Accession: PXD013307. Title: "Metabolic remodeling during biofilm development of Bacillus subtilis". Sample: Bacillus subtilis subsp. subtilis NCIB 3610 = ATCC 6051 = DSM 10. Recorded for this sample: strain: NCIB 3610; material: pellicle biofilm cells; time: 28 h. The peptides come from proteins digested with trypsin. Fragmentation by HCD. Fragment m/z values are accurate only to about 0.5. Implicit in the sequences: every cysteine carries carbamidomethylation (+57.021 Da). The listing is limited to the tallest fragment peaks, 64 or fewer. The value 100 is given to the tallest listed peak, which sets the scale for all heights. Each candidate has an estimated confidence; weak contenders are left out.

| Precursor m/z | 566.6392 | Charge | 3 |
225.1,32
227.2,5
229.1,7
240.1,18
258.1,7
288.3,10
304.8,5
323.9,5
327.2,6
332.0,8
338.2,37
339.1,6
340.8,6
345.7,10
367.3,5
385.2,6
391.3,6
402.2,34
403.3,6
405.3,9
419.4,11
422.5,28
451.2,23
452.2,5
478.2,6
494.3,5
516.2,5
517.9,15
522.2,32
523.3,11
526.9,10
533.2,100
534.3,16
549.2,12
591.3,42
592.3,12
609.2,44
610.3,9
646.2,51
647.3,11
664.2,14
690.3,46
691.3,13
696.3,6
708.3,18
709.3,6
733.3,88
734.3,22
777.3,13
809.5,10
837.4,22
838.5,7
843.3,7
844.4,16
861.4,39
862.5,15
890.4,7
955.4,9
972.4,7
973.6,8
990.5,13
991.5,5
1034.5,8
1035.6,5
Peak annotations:
mz,ion
533.2,y4
733.3,y6
646.2,y5
609.2,b6
591.3,b6-H2O
861.4,y7
338.2,b3
402.2,y3
225.1,b2
522.2,b5
451.2,b4
837.4,b8
734.3,y6 iso1
708.3,b7
534.3,y4 iso1
844.4,y7-NH3
517.9,b10-H2O++
862.5,y7 iso1
990.5,y8
592.3,b6-H2O iso1
419.4,b8++
647.3,y5 iso1
523.3,b5 iso1
345.7,b7-H2O++
288.3,y2
526.9,b10++
610.3,b6 iso1
1034.5,b10-H2O
972.4,y8-H2O
838.5,b8 iso1
385.2,y3-NH3
403.3,y3 iso1
709.3,b7 iso1
1035.6,b10-H2O iso1
991.5,y8 iso1
323.9,y5++
367.3,y6++
452.2,b4 iso1
516.2,y4-NH3
Suggested sequence: SHILASVEQSLMNLR (99%)
Molecular formula: C72H124N22O23S; Precursor error: +1.6 ppm; Bonds covered: 12 of 14; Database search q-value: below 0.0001; Protein match: Uncharacterized oxidoreductase YcsN (ycsN, P42972); Location: 104-118; Protein's organism: Bacillus subtilis; Neutral mass: 1696.896 Da; Order taken from the database: S1-H2, L14-R15